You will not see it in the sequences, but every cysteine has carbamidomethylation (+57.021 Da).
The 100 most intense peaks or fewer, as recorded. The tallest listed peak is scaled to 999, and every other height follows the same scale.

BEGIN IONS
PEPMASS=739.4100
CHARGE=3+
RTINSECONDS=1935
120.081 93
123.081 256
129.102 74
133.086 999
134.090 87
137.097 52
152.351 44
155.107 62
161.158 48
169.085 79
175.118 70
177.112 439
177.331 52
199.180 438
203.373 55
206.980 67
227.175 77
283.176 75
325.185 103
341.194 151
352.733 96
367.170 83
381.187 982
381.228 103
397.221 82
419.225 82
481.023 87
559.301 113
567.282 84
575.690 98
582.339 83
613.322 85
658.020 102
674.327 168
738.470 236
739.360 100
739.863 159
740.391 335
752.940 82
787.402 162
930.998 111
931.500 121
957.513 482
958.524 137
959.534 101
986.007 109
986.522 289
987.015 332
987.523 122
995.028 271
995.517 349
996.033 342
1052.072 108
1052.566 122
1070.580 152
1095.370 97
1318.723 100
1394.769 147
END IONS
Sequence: LLQELSHPNIIGLLDAFGHK picked at isotope +1 (0.90)
PTMs: none | Elemental formula: C102H163N27O28 | Theoretical neutral mass: 2214.2161 Da | Explained intensity: 37% | Bond coverage: 9 of 19 | Source protein: Cyclin-dependent kinase 7 (CDK7, P50613) | Residues: 65-84 | Protein's organism: Homo sapiens | Measured neutral mass: 2215.208 Da (M+1 peak) | Residues the ladder does not order: E4-H7, P8-I10, G12-L13, A16-F17, G18-K20
Explained peaks: 957.51 (y9), 199.18 (a2), 987.02 (y18-NH3^2 13C), 986.52 (y18-NH3^2), 995.03 (y18^2), 674.33 (y6), 787.40 (y7), 1070.58 (y10), 341.19 (y3), 1394.77 (y13), 958.52 (y9 13C), 987.52 (y18-NH3^2 13C2), 931.50 (y17^2 13C), 559.30 (y5), 931.00 (y17^2), 986.01 (y18-H2O^2), 325.19 (internal-PNI), 959.53 (y9 13C2), 120.08 (immonium F), 227.18 (b2), 129.10 (y1-H2O)

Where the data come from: The sample was obtained from Homo sapiens. The sample: run type: fraction series; strain: HEK293; material: cells; fraction: 17. Enzyme: trypsin. The method of fragmentation was HCD.